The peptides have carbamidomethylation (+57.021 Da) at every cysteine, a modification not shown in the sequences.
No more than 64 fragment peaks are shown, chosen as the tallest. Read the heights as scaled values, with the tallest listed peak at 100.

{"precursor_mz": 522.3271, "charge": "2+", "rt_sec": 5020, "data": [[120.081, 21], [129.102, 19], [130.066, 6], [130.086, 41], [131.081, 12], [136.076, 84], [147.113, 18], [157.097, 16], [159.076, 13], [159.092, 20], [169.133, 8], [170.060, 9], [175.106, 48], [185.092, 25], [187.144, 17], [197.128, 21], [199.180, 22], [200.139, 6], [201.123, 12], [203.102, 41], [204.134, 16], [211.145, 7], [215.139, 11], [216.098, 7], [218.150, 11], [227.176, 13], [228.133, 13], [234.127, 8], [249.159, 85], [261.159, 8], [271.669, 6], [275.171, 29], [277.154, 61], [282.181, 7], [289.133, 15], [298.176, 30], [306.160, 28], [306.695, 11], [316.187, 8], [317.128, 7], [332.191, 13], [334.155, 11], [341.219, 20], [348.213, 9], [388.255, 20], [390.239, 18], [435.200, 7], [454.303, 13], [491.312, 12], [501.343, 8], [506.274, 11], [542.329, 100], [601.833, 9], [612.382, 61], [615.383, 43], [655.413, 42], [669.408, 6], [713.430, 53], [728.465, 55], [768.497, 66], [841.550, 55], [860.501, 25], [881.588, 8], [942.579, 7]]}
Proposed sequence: TTLLNIIAGK - 99%
Elemental formula: C47H86N12O14 | Bond coverage: 8 of 9 | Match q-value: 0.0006 | Precursor neutral mass: 1042.640 Da | Order not fixed by the main ion series: none
Annotated peaks: {"129.102": "y1-H2O", "130.086": "y1-NH3", "147.113": "y1", "175.106": "a2", "185.092": "b2-H2O", "203.102": "b2", "204.134": "y2", "275.171": "y3", "298.176": "b3-H2O", "316.187": "b3", "341.219": "int(LLN)", "388.255": "y4", "454.303": "int(LLNI)", "501.343": "y5", "615.383": "y6", "728.465": "y7", "841.550": "y8"}
Likely also present: YLIIPLAGGK/2 at m/z 522.83, with b2 277.154, y4 332.191, b3 390.239, y6 542.329, y7 655.413, y8 768.497

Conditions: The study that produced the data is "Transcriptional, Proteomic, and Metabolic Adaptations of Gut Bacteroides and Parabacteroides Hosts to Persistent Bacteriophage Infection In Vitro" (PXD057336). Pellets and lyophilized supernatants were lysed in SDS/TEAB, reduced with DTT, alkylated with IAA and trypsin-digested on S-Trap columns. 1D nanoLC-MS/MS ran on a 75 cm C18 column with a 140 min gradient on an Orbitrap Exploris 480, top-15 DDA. Digest: trypsin. Peptides were fragmented with HCD and the spectra were recorded on Orbitrap Exploris 480.